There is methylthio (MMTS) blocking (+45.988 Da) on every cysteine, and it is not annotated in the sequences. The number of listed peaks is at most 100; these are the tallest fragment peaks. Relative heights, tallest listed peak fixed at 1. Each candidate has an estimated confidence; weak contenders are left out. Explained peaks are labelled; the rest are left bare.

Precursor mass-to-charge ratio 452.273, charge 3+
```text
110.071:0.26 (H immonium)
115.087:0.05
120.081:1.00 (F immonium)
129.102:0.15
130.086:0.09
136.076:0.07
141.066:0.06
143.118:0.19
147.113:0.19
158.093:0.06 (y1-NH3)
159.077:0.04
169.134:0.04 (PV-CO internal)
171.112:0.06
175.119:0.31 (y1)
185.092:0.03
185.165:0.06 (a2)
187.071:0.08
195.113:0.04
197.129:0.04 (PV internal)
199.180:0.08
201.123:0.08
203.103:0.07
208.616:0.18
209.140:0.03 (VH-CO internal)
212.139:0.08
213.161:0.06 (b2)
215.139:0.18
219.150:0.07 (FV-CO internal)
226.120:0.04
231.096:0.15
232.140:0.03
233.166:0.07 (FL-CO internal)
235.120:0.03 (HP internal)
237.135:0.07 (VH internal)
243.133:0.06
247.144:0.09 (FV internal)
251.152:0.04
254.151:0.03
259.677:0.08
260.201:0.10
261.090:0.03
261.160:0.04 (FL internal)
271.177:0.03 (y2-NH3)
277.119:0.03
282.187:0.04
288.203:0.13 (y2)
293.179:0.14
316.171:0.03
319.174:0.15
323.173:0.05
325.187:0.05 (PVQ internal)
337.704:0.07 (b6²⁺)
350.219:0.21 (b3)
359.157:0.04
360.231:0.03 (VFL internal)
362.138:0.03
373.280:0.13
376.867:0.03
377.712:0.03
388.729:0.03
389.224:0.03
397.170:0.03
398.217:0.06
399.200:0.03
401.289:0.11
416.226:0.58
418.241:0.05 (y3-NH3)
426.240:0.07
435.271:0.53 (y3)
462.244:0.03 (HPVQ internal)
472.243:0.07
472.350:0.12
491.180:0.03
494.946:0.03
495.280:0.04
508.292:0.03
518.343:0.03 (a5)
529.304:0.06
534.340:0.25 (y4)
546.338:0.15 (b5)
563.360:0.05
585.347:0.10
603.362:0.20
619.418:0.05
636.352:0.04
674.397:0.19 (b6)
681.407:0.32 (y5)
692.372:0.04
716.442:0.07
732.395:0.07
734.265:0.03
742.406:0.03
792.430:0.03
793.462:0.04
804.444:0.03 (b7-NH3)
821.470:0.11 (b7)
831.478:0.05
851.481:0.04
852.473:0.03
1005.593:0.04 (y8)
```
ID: LVHPVQFVFLR - secure, 99%
Mods: none; Elemental formula: C67H103N17O13; Cleavages seen: 8 of 10; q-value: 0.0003; Protein: GDP-Man:Man(3)GlcNAc(2)-PP-Dol alpha-1,2-mannosyltransferase (Alg11, A6IW88); Taxon: Rattus norvegicus

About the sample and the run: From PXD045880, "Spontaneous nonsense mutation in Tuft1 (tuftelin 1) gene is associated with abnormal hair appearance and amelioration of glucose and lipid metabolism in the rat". The sample was obtained from Rattus norvegicus. Enzymatic digestion was performed using trypsin. Setup: Orbitrap Exploris 480, HCD.